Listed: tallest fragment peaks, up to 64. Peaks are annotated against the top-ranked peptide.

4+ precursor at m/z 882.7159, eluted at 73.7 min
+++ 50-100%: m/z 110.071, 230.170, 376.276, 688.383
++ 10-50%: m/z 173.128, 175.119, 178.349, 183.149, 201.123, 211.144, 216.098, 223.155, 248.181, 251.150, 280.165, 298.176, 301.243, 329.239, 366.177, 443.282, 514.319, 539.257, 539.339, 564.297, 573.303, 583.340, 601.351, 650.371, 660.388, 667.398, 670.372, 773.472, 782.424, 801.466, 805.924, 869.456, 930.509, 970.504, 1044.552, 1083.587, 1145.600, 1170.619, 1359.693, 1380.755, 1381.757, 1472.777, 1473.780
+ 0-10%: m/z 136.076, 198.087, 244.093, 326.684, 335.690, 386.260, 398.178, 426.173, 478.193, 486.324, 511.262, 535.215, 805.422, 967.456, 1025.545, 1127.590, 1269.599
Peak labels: imm. H 110.071; imm. Y 136.076; internal SL-CO 173.128; internal PL-CO 183.149; internal NT-H2O 198.087; internal SL 201.123; internal PL 211.144; internal NT 216.098; internal LH-CO 223.155; cleaved tag 230.170; internal EN 244.093; internal LH 251.150; internal PLS-H2O 280.165; internal PLS 298.176; a1+ 301.243; b1+ 329.239; internal DLH 366.177; y1+ 376.276; b2+ 386.260; internal SNSH 426.173; b3+ 443.282; a4+ 486.324; b4+ 514.319; y2+ 539.339; b5-H2O+ 583.340; b5+ 601.351; y3-NH3+ 650.371; a6+ 660.388; y3+ 667.398; b6-H2O+ 670.372; b6+ 688.383; a7+ 773.472; y4+ 782.424; b7+ 801.466; b14++ 805.422; b14++ iso1 805.924; y5+ 869.456; b8+ 930.509; y6+ 970.504; b9+ 1044.552; y7+ 1083.587; b10-H2O+ 1127.590; b10+ 1145.600; y8+ 1170.619; b12+ 1359.693; y10+ 1380.755; y10+ iso1 1381.757; b13+ 1472.777; b13+ iso1 1473.780
Possible sequences: {"[TMT6plex]-VGGASSLENTVDLHISNSHPLSLTSDQYK[TMT6plex]": 0.99}
PTMs: a TMT 6/10/11-plex tag on the N-terminus and a TMT 6/10/11-plex tag on K29
Monoisotopic mass: 3526.8309 Da
Precursor mass error: +1.0 ppm
Cleavages seen: 22 of 28
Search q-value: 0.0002
From protein: Interferon regulatory factor 3 (IRF3, Q14653)
Residues: 381-409
Observed mass: 3526.834 Da

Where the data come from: Species listed for the study: Homo sapiens and Mus musculus. Sample conditions: material: patient-derived xenograft tumor; clinical group: ER-positive breast cancer; fraction: 04. Proteins were subjected to digestion with trypsin. Instrument used: LTQ Orbitrap. Fragmentation used: HCD.